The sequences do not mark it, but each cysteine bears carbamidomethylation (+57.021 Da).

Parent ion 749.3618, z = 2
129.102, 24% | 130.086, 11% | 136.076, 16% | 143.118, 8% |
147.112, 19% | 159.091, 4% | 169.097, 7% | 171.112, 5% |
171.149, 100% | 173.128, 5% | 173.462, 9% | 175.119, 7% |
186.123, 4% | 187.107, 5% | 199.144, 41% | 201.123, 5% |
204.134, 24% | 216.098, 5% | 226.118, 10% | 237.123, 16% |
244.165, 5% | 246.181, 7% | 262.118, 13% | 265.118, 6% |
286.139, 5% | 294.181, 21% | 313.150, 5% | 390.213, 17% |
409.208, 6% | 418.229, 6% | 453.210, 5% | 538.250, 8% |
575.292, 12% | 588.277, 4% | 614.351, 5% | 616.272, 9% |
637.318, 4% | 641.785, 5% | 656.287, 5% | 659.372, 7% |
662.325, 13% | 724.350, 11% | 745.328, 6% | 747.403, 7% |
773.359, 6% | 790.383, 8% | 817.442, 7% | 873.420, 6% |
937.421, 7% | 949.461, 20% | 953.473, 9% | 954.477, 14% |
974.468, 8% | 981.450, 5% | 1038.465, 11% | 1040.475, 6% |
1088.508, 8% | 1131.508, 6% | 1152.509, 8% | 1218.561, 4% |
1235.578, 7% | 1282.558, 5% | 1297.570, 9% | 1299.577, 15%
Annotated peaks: {"y1": 147.11, "y2": 204.13, "y3": 390.21, "y5": 575.29, "y6": 662.33, "y7": 790.38, "y8": 937.42, "y9": 1038.47, "y10": 1152.51, "y11": 1299.58, "b2": 199.14, "y1-H2O": 129.10, "y1-NH3": 130.09, "y2-H2O": 186.12, "y2-NH3": 187.11, "y7-NH3": 773.36, "y8-CH4SO": 873.42, "y9-CH4SO": 974.47, "y10-CH4SO": 1088.51, "y11-CH4SO": 1235.58, "y11-NH3": 1282.56, "y11-NH3 2+": 641.79, "a2": 171.15, "internal-NT": 216.10, "internal-FN": 262.12, "immonium W": 159.09}
Suggested sequence: VVFNTM[+15.9949]QSGQWGK, probability 99%
Modifications: oxidation on M6
Molecular formula: C66H100N18O20S
Calculated monoisotopic mass: 1496.7082 Da
Precursor mass error: +0.6 ppm
Explained intensity: 56%
Cleavages seen: 10 of 12
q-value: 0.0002
Precursor neutral mass: 1496.709 Da
Residues whose order the peaks leave open: G9-Q10

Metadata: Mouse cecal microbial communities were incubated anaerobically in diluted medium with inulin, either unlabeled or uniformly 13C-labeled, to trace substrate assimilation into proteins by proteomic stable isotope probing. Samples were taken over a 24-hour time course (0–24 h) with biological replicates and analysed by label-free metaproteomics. The protease used was trypsin. Data were collected with HCD fragmentation on Orbitrap Fusion.